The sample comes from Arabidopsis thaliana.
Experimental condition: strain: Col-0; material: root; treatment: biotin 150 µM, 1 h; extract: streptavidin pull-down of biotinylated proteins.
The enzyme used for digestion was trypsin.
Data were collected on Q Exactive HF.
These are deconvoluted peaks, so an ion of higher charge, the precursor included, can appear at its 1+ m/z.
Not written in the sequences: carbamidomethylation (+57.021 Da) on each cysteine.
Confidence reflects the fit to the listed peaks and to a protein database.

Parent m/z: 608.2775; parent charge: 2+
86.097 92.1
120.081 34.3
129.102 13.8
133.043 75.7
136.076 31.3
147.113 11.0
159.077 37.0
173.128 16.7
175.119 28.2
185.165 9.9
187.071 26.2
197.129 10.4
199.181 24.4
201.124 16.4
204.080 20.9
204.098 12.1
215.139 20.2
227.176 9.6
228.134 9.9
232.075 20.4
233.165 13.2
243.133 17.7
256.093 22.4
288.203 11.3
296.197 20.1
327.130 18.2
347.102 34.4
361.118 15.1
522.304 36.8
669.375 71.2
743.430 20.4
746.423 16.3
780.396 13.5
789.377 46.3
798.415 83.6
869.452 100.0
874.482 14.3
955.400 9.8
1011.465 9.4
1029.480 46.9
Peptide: DACAEFSFLR - near certain
Theoretical neutral mass: 1214.5390 Da
Mass error: +1.2 ppm
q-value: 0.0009
Precursor neutral mass: 1214.540 Da
Stretches of unproven order: D1-A2, S7-F8
Interpreted peaks: 86.097 [Imm-L/I], 120.081 [Imm-F], 133.043 [Imm-C(cam)], 159.077 [a2], 175.119 [y1], 187.071 [b2], 204.080 [internal AC-CO], 232.075 [internal AC], 288.203 [y2], 347.102 [b3], 361.118 [internal CAE], 522.304 [y4], 669.375 [y5], 798.415 [y6], 869.452 [y7], 1011.465 [y8-H2O], 1029.480 [y8]